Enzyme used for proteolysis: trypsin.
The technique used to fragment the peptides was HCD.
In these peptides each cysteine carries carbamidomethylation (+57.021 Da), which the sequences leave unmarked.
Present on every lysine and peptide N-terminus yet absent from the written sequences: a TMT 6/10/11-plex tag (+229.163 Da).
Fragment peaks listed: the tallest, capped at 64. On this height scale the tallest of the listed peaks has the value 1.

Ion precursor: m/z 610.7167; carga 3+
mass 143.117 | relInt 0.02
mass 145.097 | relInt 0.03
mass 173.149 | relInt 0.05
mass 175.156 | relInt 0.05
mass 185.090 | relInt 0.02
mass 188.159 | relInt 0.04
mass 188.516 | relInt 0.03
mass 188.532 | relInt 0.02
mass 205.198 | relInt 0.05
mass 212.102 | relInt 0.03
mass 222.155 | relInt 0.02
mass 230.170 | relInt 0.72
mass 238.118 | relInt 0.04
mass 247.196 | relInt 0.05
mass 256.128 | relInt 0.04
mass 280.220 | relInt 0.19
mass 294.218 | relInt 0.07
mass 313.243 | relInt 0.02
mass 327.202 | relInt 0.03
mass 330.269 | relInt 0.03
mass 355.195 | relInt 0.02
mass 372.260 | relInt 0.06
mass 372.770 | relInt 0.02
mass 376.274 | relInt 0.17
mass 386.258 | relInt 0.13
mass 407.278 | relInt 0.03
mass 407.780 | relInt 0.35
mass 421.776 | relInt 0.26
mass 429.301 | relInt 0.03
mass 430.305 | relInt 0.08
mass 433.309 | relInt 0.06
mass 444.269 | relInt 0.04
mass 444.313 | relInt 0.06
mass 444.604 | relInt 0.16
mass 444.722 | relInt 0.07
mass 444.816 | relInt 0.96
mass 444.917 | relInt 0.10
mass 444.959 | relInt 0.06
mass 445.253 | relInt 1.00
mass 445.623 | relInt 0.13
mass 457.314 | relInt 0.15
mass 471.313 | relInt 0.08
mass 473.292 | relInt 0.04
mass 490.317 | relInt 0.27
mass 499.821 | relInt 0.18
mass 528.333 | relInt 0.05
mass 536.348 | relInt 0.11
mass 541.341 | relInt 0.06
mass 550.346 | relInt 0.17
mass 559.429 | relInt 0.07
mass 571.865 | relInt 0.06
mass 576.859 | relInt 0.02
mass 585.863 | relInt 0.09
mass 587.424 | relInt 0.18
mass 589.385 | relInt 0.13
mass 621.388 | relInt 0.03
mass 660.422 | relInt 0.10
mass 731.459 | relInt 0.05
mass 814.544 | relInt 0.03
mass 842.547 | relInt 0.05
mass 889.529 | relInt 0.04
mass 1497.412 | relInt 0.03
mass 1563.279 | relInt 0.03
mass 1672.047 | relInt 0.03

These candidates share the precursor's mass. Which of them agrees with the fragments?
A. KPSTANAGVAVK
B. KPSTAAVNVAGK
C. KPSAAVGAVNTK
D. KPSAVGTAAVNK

KPSAVGTAAVNK, option D.

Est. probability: 0.99
Ions assigned:
376.274	y1
490.317	y2
589.385	y3
660.422	y4
731.459	y5
889.529	y7
587.424	b1
294.218	b1++
386.258	b3++
842.547	b4
421.776	b4++
471.313	b5++
499.821	b6++
550.346	b7++
585.863	b8++
621.388	b9++
473.292	y2-NH3
541.341	b7-H2O++
576.859	b8-H2O++
559.429	a1
814.544	a4
185.090	int. PS
238.118	int. PSA-H2O
256.128	int. PSA
355.195	int. PSAV
230.170	tag ion